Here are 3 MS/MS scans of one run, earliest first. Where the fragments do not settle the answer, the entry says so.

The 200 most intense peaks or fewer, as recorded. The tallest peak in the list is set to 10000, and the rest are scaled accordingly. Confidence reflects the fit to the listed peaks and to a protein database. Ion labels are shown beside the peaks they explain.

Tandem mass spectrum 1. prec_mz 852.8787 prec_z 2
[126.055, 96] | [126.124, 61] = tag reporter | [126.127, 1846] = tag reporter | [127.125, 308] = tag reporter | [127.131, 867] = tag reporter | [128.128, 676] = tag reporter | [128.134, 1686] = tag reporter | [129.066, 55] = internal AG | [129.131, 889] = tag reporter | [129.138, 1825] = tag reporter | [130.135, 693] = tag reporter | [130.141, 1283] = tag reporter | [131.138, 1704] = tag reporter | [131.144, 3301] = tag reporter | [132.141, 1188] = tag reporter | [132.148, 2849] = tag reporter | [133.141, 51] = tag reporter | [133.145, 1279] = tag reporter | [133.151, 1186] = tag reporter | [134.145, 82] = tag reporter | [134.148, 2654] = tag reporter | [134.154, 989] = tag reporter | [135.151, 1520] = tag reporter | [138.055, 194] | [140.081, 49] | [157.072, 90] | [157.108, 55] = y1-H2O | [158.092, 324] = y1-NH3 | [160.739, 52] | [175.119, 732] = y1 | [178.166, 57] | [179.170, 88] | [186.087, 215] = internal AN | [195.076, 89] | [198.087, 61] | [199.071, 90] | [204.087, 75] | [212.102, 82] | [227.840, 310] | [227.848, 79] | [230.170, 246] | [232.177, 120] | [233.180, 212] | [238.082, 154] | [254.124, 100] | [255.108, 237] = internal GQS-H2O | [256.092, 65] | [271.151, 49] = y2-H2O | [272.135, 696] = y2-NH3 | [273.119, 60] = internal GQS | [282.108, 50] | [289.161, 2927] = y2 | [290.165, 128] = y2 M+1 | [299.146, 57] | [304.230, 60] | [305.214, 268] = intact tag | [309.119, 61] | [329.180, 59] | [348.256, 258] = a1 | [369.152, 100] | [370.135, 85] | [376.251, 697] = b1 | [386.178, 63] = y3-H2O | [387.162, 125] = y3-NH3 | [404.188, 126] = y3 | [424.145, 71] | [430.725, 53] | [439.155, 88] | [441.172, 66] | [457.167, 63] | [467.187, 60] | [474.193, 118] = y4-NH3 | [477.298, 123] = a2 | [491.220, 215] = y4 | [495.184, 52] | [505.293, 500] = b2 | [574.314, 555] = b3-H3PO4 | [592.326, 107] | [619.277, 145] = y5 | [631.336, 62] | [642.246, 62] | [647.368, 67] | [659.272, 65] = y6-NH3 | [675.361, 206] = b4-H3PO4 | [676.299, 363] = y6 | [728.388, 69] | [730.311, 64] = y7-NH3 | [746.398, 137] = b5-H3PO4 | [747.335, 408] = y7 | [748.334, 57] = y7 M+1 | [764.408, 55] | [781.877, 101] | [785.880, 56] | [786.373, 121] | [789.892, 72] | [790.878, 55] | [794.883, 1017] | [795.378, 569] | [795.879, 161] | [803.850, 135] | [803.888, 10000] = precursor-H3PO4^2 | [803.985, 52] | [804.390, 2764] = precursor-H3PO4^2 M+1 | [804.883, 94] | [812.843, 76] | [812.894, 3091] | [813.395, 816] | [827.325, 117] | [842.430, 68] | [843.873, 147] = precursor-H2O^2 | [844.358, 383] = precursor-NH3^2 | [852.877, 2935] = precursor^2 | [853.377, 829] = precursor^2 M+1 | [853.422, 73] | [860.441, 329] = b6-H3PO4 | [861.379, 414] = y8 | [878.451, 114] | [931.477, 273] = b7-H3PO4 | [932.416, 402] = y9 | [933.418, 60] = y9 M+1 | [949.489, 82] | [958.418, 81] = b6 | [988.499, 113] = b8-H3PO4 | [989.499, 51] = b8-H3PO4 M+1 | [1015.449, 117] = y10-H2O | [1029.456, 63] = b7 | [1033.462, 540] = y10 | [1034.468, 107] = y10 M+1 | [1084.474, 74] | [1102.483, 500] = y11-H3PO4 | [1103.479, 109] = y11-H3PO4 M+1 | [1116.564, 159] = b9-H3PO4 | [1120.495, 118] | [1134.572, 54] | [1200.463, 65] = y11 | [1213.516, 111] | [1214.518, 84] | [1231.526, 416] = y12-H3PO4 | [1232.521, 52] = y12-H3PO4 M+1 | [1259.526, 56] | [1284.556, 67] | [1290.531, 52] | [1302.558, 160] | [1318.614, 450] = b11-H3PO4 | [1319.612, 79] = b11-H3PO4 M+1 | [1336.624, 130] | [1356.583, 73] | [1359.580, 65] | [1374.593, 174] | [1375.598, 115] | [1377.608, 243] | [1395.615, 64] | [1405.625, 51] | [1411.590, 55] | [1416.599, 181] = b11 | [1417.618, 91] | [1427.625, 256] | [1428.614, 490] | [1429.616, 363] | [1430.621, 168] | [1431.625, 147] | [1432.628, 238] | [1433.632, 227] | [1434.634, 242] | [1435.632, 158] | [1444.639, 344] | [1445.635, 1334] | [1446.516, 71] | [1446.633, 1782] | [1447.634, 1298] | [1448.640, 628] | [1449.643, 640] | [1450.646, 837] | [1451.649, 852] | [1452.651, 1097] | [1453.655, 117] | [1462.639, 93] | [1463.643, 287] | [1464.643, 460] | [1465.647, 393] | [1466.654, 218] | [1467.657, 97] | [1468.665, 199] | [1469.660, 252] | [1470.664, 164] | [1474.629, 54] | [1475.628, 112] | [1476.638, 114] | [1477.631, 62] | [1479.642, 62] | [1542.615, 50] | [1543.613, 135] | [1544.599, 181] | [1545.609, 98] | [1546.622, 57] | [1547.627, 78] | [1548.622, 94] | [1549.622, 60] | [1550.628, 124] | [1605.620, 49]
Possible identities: {"(+304.21)-AES(+79.97)TANAGQSDNR": "favoured", "(+304.21)-AEST(+79.97)ANAGQSDNR": "outside chance"}
From protein: Ankyrin repeat domain-containing protein 17 (ANKRD17, O75179) | Position in protein: 224-236

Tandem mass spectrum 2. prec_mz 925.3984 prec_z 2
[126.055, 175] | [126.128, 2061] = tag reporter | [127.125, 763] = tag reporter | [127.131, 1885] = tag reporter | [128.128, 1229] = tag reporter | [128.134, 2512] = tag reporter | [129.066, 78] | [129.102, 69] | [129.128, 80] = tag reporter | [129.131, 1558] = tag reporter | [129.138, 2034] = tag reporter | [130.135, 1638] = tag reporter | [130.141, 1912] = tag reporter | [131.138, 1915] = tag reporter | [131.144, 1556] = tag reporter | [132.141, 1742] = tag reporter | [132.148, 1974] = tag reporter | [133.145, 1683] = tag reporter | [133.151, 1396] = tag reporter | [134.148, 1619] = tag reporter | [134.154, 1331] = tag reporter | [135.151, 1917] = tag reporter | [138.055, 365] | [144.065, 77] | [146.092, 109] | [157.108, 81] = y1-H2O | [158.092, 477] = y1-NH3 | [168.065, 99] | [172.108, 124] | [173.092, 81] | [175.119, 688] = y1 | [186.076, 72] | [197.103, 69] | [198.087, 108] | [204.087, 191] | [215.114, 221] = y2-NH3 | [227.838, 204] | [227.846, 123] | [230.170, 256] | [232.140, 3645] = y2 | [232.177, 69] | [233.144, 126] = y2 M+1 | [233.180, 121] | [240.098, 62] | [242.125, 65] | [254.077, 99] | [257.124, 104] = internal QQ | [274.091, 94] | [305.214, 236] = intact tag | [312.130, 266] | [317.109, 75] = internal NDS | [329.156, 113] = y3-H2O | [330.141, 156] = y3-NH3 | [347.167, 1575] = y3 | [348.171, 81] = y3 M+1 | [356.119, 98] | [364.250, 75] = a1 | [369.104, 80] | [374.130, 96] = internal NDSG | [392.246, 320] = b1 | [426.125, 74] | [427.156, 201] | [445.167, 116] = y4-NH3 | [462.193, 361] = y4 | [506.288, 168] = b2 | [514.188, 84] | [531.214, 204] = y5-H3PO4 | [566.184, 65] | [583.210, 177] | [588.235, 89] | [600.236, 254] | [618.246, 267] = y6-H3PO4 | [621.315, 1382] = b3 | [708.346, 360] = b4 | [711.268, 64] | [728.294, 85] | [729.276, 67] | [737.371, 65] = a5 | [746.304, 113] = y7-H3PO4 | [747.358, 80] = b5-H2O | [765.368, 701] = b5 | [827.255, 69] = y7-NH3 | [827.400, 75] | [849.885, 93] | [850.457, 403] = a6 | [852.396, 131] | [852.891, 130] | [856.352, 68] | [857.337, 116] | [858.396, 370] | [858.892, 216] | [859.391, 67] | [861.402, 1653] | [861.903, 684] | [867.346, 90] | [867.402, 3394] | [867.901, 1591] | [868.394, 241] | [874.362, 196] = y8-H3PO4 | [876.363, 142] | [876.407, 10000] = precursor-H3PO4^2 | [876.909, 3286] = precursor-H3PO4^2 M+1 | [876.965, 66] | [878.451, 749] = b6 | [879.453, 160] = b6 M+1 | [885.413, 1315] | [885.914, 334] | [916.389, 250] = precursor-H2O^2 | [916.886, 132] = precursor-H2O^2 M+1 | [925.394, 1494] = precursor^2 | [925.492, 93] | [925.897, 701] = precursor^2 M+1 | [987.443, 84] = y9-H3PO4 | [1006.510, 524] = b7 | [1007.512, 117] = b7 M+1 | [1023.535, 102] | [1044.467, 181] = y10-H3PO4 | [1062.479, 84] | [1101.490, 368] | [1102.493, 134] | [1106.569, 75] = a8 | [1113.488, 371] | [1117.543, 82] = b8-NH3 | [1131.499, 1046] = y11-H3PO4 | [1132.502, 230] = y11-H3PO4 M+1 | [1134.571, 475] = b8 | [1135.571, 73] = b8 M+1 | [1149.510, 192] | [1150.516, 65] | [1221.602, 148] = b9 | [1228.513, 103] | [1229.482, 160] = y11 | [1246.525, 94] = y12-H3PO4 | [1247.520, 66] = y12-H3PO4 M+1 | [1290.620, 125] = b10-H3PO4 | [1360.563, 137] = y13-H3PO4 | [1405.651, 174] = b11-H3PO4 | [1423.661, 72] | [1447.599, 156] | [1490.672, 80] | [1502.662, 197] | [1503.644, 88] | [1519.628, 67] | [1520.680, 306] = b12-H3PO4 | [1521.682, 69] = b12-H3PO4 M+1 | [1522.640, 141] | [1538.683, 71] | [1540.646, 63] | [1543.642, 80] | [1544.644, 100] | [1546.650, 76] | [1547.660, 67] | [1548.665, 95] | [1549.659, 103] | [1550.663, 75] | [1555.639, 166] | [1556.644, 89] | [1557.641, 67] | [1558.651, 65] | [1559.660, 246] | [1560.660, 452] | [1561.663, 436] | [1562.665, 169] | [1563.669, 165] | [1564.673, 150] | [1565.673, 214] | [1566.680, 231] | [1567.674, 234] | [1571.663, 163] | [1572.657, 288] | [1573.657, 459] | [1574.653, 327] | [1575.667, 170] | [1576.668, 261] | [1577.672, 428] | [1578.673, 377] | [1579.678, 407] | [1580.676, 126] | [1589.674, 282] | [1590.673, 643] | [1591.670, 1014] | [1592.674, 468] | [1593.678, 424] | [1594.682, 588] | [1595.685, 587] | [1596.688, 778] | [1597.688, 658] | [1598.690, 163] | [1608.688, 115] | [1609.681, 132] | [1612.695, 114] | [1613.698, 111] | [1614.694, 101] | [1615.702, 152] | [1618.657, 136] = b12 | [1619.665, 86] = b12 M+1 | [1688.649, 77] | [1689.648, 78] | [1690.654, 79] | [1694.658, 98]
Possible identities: {"(+304.21)-SNDSGIQQSS(+79.97)DDGR": "probable"}
Molecular formula: C62[13C]7H114N21[15N]2O34P | Calculated mass: 1848.7812 Da | Mass error: +0.6 ppm | From protein: Arf-GAP with coiled-coil, ANK repeat and PH domain-containing protein 2 (ACAP2, Q15057) | Position in protein: 560-573

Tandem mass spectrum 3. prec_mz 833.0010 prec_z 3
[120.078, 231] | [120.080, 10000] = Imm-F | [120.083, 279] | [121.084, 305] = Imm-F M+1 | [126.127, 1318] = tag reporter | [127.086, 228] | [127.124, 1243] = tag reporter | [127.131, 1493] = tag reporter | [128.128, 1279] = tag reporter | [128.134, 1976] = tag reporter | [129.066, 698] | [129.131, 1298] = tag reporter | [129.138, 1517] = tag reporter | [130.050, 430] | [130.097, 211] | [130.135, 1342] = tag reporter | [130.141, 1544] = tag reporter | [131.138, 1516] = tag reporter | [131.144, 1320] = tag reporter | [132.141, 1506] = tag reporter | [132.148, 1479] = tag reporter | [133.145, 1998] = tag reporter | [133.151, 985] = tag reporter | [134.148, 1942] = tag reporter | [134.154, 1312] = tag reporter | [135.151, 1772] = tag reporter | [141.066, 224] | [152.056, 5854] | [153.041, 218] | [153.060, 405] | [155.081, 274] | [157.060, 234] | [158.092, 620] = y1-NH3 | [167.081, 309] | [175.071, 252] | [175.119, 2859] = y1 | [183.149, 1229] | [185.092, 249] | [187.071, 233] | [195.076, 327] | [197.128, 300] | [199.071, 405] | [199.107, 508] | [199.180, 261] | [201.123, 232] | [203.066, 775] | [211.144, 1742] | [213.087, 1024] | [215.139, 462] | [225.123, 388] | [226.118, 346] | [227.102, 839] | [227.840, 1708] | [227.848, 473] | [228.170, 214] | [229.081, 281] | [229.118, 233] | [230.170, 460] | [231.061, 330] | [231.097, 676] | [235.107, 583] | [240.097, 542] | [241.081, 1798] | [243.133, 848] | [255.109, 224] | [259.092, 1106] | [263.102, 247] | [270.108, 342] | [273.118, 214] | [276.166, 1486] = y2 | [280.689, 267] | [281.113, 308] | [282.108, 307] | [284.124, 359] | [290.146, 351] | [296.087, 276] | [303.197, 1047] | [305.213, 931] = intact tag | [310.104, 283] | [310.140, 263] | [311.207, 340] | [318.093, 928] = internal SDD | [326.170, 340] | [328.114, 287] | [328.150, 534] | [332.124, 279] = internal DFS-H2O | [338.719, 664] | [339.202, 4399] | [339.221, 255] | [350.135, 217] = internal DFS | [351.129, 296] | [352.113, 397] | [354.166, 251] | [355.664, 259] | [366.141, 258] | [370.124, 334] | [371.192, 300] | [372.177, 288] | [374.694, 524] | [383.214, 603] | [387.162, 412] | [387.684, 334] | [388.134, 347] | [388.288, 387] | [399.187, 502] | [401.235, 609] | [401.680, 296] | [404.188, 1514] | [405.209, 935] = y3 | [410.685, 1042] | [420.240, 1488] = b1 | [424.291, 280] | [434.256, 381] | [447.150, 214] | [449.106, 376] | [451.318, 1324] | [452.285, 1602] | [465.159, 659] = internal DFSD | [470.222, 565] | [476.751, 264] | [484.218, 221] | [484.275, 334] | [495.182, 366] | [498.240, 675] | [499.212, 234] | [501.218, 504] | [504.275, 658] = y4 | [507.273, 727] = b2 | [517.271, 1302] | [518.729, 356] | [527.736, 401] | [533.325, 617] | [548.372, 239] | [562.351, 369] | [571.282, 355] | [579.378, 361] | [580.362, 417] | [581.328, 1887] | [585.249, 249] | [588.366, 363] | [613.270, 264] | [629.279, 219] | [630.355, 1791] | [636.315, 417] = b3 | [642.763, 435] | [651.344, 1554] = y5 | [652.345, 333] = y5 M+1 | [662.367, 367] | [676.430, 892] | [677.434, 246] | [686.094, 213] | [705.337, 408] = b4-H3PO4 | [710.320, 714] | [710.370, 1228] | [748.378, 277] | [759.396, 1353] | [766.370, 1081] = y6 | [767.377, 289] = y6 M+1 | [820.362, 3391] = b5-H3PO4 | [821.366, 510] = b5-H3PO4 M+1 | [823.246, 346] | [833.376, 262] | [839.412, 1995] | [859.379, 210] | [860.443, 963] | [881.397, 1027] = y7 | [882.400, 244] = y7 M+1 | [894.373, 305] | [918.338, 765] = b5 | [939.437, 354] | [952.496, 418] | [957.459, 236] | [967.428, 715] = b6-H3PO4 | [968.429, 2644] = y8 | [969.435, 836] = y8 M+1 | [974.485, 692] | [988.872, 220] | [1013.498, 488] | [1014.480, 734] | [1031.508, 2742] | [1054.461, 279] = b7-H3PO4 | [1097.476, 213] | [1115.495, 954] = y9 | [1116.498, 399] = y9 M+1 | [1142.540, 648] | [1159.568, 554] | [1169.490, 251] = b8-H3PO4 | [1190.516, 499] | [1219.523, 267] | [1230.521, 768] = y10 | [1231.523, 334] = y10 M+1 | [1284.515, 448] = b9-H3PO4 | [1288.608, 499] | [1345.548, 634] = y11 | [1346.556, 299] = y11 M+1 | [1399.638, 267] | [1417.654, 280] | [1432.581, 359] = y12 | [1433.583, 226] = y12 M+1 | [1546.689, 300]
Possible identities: {"(+304.21)-DSES(+79.97)DFSDDFSDDFVETR": "secure"}
Molecular formula: C96[13C]7H147N22[15N]2O46P | Calculated mass: 2495.9814 Da | Mass error: -0.1 ppm | From protein: Remodeling and spacing factor 1 (RSF1, Q96T23) | Position in protein: 1186-1203

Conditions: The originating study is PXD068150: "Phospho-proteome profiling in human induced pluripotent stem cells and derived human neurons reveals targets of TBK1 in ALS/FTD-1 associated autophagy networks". Organism(s): Homo sapiens. Conditions of this sample: method: TMTpro 18-plex, Orbitrap HCD MS2. Protease: trypsin. Ions fragmented via HCD.